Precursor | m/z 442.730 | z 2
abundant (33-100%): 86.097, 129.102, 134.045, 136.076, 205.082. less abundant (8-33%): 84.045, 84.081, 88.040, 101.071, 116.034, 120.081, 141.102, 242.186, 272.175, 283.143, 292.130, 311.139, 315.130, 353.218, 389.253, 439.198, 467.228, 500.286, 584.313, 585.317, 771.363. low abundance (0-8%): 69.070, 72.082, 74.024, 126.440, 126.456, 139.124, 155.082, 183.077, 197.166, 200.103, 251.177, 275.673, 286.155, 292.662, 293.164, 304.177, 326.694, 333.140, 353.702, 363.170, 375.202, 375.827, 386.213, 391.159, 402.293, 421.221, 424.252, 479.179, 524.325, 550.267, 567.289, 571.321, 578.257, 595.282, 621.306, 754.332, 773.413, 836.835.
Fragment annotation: 134.05 is y1 +D | 205.08 is y2 +A | 333.14 is y3 +Q | 771.36 is y6 +KFY | 242.19 is b2 +IK | 389.25 is b3 +F | 116.03 is y1-18 | 315.13 is y3-18 | 479.18 is y4-17 | 754.33 is y6-17 | 200.10 is internal-QA | 283.14 is internal-FY-28 | 292.13 is internal-YQ | 311.14 is internal-FY | 439.20 is internal-FYQ | 567.29 is internal-KFYQ | 84.05 is immonium Q-17 | 84.08 is immonium K-17 | 86.10 is immonium L/I | 88.04 is immonium D | 101.07 is immonium Q | 120.08 is immonium F | 136.08 is immonium Y
Best hit: IKFYQAD (confidence 98%)
Chemical formula: C42H61N9O12; Calculated monoisotopic mass: 883.4440 Da; Measured neutral mass: 883.445 Da; Specificity: one end was not made by the enzyme; Order not fixed by the main ion series: none

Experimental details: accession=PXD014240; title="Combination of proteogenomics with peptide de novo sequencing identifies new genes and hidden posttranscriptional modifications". This one is from Sordaria macrospora. Sample details: strain: R19027 (wild type); genotype: wild type; genome: PRJNA391581; material: mycelium; time: 7 days; medium: BMM liquid medium; method: trypsin digestion, pH 8. Digestion was done with trypsin.